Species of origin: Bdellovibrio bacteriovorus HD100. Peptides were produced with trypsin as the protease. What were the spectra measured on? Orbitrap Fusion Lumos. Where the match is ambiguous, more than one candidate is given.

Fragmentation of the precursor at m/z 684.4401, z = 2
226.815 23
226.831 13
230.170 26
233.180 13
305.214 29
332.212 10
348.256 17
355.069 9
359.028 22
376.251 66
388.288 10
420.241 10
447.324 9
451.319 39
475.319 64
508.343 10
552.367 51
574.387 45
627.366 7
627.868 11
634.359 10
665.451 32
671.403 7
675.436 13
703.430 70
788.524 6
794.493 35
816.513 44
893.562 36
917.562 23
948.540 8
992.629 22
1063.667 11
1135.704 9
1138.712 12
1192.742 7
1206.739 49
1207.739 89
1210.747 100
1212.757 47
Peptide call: [TMTpro]-AVVEITK[TMTpro] 0.99
Calculated monoisotopic mass: 1366.8681 Da
Precursor error: -1.8 ppm
Share of listed intensity explained: 54%
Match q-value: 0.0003
Protein's organism: Bdellovibrio bacteriovorus
Order not shown by the fragments: none
Identified fragments: 451.319 = y1, 552.367 = y2, 665.451 = y3, 794.493 = y4, 893.562 = y5, 992.629 = y6, 376.251 = b1, 475.319 = b2, 574.387 = b3, 703.430 = b4, 816.513 = b5, 917.562 = b6, 348.256 = a1, 447.324 = a2, 788.524 = a5, 675.436 = p-H2O++, 305.214 = intact tag